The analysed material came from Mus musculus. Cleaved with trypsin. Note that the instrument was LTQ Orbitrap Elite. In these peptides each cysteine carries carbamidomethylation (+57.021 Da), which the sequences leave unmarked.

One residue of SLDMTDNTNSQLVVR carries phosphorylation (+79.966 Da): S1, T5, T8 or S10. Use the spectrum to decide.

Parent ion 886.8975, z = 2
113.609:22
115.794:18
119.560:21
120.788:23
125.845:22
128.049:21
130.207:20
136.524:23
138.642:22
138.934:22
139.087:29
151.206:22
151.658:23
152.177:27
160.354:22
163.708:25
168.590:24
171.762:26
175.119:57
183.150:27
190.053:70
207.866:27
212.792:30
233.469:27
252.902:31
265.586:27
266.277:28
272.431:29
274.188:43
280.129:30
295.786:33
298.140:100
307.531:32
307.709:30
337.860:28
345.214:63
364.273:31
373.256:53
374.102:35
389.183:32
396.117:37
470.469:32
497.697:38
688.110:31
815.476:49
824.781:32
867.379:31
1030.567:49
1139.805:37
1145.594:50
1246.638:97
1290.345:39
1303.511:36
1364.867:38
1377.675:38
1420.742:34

The modification is on S1: S[Phospho]LDMTDNTNSQLVVR. b3+ at 396.117, y11+ at 1246.638 and y12+ at 1377.675 can be matched with the modification on S1, but not with it on T5. A modification at S1 accounts for y9+ at 1030.567, y10+ at 1145.594 and y11+ at 1246.638, whereas one at T8 does not. Supporting ion data: y7+ at 815.476, y10+ at 1145.594 and y11+ at 1246.638. Fit: S1, not S10.

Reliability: high
Fragment ions:
ion	m/z
y1+	175.119
y2+	274.188
b3-H3PO4+	298.140
y3+	373.256
b3+	396.117
y7+	815.476
y9+	1030.567
y10+	1145.594
y11+	1246.638
y12+	1377.675